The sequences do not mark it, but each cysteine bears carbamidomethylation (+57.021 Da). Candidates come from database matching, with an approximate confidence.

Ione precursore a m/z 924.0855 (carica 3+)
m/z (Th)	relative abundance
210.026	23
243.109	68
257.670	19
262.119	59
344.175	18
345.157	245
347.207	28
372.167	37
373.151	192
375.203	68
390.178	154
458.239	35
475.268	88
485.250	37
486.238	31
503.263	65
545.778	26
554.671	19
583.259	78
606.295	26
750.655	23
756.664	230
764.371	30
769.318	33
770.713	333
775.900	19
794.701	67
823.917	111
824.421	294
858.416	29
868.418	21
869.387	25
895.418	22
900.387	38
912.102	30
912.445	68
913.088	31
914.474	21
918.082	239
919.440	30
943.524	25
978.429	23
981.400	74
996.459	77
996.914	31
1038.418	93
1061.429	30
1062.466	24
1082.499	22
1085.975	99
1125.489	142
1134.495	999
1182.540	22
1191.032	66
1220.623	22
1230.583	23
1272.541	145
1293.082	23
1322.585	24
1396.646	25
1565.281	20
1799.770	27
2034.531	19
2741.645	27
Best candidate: QGGFLPGGGSLHSAMTPHGPDADCFEK
Chance of being right: 0.90
Mods: only the fixed ones
Monoisotopic mass: 2769.2275 Da
Explained intensity: 58%
Neutral mass: 2769.235 Da
Interpreted peaks: 583.259: y4 | 769.318: y6 +AD | 981.400: y8 +PD | 1038.418: y9 +G | 1272.541: y11 +PH | 1799.770: y16 | 900.387: y16(2+) | 1085.975: y21(2+) | 1134.495: y22(2+) +P | 1191.032: y23(2+) +L | 1293.082: y25(2+) +GF | 243.109: b3 +QGG | 390.178: b4 +F | 503.263: b5 +L | 858.416: b10 | 895.418: b19(2+) | 1125.489: y22-H2O(2+) | 1182.540: y23-NH3(2+) | 372.167: b4-H2O | 373.151: b4-NH3 | 485.250: b5-H2O | 486.238: b5-NH3 | 545.778: b12-H2O(2+) | 475.268: a5 | 918.082: prec-H2O(3+) | 262.119: int. GGF | 375.203: int. GGFL

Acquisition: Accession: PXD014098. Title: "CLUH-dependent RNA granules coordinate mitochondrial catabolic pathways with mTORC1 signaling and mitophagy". In terms of species, the sample is from Mus musculus. Recorded for this sample: material: primary hepatocytes; genotype: liver-specific Cluh knockout. Enzyme used for proteolysis: trypsin. MS instrument: Q Exactive | fragmentation: HCD.